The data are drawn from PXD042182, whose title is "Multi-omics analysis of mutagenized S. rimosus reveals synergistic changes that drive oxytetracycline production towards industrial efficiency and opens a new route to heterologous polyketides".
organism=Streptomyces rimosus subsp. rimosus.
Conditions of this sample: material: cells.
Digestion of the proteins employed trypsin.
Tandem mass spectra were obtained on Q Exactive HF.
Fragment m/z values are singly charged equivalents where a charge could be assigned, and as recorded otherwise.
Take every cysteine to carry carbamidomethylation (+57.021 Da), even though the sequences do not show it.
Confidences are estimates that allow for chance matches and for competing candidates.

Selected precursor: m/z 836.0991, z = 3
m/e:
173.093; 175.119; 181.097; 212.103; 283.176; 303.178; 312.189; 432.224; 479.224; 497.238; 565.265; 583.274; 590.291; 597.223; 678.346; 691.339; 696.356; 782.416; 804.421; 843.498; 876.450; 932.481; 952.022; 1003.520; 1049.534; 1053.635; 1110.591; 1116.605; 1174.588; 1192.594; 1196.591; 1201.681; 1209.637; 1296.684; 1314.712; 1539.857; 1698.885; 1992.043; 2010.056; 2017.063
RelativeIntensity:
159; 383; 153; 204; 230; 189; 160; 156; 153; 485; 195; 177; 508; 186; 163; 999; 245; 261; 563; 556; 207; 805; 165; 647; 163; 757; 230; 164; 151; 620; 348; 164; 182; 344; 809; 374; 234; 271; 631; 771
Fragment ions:
mz,ion
175.119,y1 +R
303.178,y2 +Q
432.224,y3 +E
590.291,y5 +SA
804.421,y7 +LT
932.481,y8 +Q
1003.520,y9 +A
1116.605,y10 +L
1314.712,y12 +PT
2010.056,y19
212.103,b3 +GGP
497.238,b6 +VGE
691.339,b8 +PP
1192.594,b13
1296.684,y12-H2O
1992.043,y19-H2O
479.224,b6-H2O
173.093,int TA
583.274,int PPETAS
Possible identities:
* GGPVGEPPETASLPTLAQLTSAEQR	confident, 99%
Mods: none
Elemental formula: C107H176N30O39
Bond coverage: 12 of 24
From protein: NYN domain protein (SRIMR7_30740, A0ABY3Z8W1)
Neutral mass: 2505.275 Da